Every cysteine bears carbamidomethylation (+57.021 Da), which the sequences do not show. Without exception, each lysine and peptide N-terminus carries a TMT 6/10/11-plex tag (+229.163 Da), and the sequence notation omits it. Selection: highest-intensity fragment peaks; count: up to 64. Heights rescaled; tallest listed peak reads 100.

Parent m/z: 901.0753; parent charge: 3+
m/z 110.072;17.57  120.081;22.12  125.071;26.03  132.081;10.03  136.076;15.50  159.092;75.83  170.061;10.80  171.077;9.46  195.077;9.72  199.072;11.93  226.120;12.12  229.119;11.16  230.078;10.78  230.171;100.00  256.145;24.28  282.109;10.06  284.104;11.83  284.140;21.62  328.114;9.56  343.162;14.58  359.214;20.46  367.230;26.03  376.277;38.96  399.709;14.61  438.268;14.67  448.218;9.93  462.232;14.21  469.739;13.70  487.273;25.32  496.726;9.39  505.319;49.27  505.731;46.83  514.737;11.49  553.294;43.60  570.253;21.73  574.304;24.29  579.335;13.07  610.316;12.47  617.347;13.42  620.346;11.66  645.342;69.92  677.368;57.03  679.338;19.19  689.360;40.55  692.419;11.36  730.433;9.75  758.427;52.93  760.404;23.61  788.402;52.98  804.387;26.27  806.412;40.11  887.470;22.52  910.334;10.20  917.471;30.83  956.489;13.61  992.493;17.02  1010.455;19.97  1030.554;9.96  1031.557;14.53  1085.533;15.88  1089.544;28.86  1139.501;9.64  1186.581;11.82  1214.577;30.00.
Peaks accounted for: y1 +K at 376.28, y2 +E at 505.32, y3 +D at 620.35, y4 +G at 677.37, y5 +E at 806.41, y6 +W at 992.49, y7 +P at 1089.54, b1 +E at 359.21, b2 +Q at 487.27, b3 +S at 574.30, b4 +A at 645.34, b5 +L at 758.43, b6 +E at 887.47, y5-H2O at 788.40, b7-H3PO4 at 956.49, b8-H3PO4 at 1085.53, b9-H3PO4 at 1214.58, a4 at 617.35, a5 at 730.43, int(PW-CO) at 256.15, int(PW) at 284.14, W immonium at 159.09, tag ion at 230.17
Peptide call: EQSALES[+79.9663]EEWNPWEGDEK, probability 99%
Modified residues: phosphorylation on S7 | Error: +1.6 ppm | Cleavages seen: 13 of 17 | Protein match: Ribitol-5-phosphate xylosyltransferase 1 (Rxylt1, Q8VDX6) | Residues: 58-75 | Measured neutral mass: 2700.204 Da | Order taken from the database: S7-N11

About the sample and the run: The specimen is from Mus musculus. Recorded for this sample: strain: C57BL/6J; material: pancreatic islets.